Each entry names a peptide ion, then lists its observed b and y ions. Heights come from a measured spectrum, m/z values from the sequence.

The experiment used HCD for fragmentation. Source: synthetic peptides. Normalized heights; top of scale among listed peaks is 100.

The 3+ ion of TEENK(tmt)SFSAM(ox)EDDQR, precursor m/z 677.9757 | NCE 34
(175.119 10) y1
(231.098 65) b2
(303.178 100) y2
(360.140 12) b3
(405.158 6) y6++
(416.224 16) b5++
(418.204 17) y3
(440.677 3) y7++
(459.740 7) b6++
(474.183 3) b4
(484.193 2) y8++
(533.231 15) y4
(557.727 1) y9++
(576.790 2) b8++
(612.309 1) b9++
(662.274 24) y5
(779.872 6) y11++
(809.309 17) y6
(831.441 6) b5
(836.894 11) y12++
(880.346 19) y7
(901.415 20) y13++
(918.473 6) b6
(965.936 1) y14++
(967.379 44) y8
(1065.541 4) b7
(1114.447 8) y9
(1152.573 2) b8
(1201.479 9) y10
(1223.611 1) b9

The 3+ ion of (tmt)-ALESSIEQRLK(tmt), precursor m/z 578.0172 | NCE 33
(301.207 10) b1
(323.234 2) y3++
(376.276 25) y1
(387.263 100) y4++
(414.291 5) b2
(451.785 2) y5++
(489.360 20) y2
(508.327 1) y6++
(543.334 14) b3
(551.843 2) y7++
(595.359 21) y8++
(622.346 18) b9++
(630.366 6) b4
(659.880 8) y9++
(678.888 4) b10++
(716.422 14) y10++
(717.398 20) b5
(830.482 10) b6
(959.525 26) b7

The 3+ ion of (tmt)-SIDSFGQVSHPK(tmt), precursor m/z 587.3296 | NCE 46
(237.168 2) y2++
(305.697 2) y3++
(317.202 20) b1
(376.276 35) y1
(430.286 11) b2
(473.328 100) y2
(545.313 53) b3
(610.387 8) y3
(632.345 47) b4
(697.419 3) y4
(779.414 14) b5
(836.435 18) b6
(964.494 15) b7
(1063.562 1) b8

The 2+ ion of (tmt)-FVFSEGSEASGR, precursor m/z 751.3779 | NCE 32
(175.119 23) y1
(232.140 6) y2
(319.172 6) y3
(377.239 89) b1
(390.210 46) y4
(476.307 65) b2
(519.252 4) y5
(606.284 4) y6
(623.375 36) b3
(663.306 64) y7
(710.407 29) b4
(792.348 18) y8
(839.450 42) b5
(879.380 53) y9
(896.472 22) b6
(983.504 25) b7
(1026.449 100) y10
(1112.546 39) b8
(1125.517 88) y11
(1183.583 19) b9
(1270.615 10) b10
(1327.637 17) b11

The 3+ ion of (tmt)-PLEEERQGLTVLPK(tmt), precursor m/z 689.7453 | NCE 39
(237.168 7) y2++
(376.276 24) y1
(440.307 8) b2
(473.328 100) y2
(492.272 9) b6++
(556.301 2) b7++
(569.350 12) b3
(584.812 3) b8++
(586.413 16) y3
(620.901 8) y9++
(641.354 3) b9++
(685.422 16) y10++
(691.878 12) b10++
(698.392 14) b4
(741.412 13) b11++
(749.943 5) y11++
(786.529 5) y5
(797.954 11) b12++
(814.464 4) y12++
(827.435 6) b5
(846.480 1) b13++
(871.006 2) y13++
(1084.693 1) y8
(1594.900 1) b12

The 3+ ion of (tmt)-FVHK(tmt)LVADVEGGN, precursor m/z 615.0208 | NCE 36
(133.061 45) y1
(190.082 12) y2
(247.104 9) y3
(307.187 5) b3++
(376.146 3) y4
(377.239 7) b1
(476.307 8) b2
(485.816 23) b4++
(542.358 24) b5++
(591.892 24) b6++
(613.366 3) b3
(627.410 14) b7++
(684.924 100) b8++
(734.458 13) b9++
(798.979 13) b10++
(827.490 6) b11++
(856.001 4) b12++

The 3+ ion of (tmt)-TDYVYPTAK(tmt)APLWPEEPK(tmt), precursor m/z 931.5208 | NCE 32
(331.218 7) b1
(376.276 8) y1
(414.737 4) y5++
(446.245 42) b2
(473.328 74) y2
(507.777 4) y6++
(602.371 13) y3
(609.308 16) b3
(612.845 5) y8++
(648.363 1) y9++
(708.377 30) b4
(731.414 4) y4
(749.421 51) b9++
(784.940 94) b10++
(826.992 8) y10++
(828.466 100) y5
(833.466 9) b11++
(862.511 9) y11++
(871.440 33) b5
(890.008 55) b12++
(961.561 29) y13++
(983.048 45) b13++
(1014.546 18) y6
(1043.093 13) y14++
(1069.540 3) b7
(1092.627 4) y15++
(1096.096 5) b15++
(1127.630 3) y7
(1140.578 4) b8
(1160.617 11) b16++
(1174.159 11) y16++
(1224.683 24) y8
(1231.672 3) y17++
(1295.720 7) y9
(1568.872 3) b10

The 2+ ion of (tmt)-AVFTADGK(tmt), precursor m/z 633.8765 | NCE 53
(301.207 100) b1
(376.276 5) y1
(400.276 35) b2
(433.297 26) y2
(547.344 11) b3
(548.324 5) y3
(619.361 2) y4
(648.392 2) b4
(720.409 2) y5
(834.456 1) b6

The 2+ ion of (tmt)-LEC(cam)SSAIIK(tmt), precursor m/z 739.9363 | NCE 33
(343.254 54) b1
(376.276 100) y1
(472.297 51) b2
(489.360 53) y2
(602.444 24) y3
(632.328 17) b3
(673.481 17) y4
(719.360 18) b4
(760.513 20) y5
(806.392 17) b5
(847.545 17) y6
(877.429 38) b6
(990.513 45) b7
(1007.576 24) y7
(1103.597 29) b8
(1136.618 28) y8

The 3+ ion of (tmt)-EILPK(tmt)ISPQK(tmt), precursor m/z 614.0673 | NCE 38
(359.213 56) b1
(376.276 31) y1
(472.297 56) b2
(504.334 6) y2
(520.349 44) b5++
(576.891 38) b6++
(585.381 69) b3
(601.387 81) y3
(620.407 44) b7++
(628.411 100) y7++
(684.953 25) y8++
(688.419 50) y4
(732.963 6) b9++
(741.495 19) y9++
(801.503 12) y5
(1255.814 6) y7